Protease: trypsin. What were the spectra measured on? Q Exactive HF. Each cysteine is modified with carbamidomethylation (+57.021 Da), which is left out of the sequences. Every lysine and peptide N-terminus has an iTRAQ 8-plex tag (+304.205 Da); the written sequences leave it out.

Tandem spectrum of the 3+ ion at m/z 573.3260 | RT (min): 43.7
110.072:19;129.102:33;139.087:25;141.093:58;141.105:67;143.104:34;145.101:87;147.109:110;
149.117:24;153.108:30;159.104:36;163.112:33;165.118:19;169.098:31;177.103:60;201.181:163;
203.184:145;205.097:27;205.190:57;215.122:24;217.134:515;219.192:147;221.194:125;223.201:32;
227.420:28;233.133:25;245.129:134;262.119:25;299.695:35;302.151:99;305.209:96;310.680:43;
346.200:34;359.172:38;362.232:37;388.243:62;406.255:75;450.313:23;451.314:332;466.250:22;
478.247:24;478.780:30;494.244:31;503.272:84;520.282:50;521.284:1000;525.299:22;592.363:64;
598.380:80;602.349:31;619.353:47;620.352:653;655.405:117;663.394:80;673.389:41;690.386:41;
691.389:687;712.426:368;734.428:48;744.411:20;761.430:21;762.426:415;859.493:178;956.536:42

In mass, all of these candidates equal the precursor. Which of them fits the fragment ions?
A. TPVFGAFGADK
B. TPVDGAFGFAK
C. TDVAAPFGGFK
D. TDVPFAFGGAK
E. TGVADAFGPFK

Pick C, TDVAAPFGGFK. The number of matched b and y ions is 2 for A, 2 for B, 12 for C, 4 for D and 4 for E.

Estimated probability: 99%
Peaks accounted for: 521.28 is b2, 691.39 is b4, 620.35 is b3, 217.13 is int PF-28, 762.43 is b5, 712.43 is y4, 451.31 is y1, 245.13 is int PF, 655.41 is y3, 302.15 is int PFG, 305.21 is tag ion, 503.27 is b2-18, 598.38 is y2, 663.39 is a4, 406.26 is b1, 592.36 is a3, 177.10 is int FG-28, 734.43 is a5, 956.54 is y6, 359.17 is int PFGG, 299.70 is y2(2+), 169.10 is int AP, 478.78 is y6(2+), 205.10 is int FG, 262.12 is int FGG, 744.41 is b5-18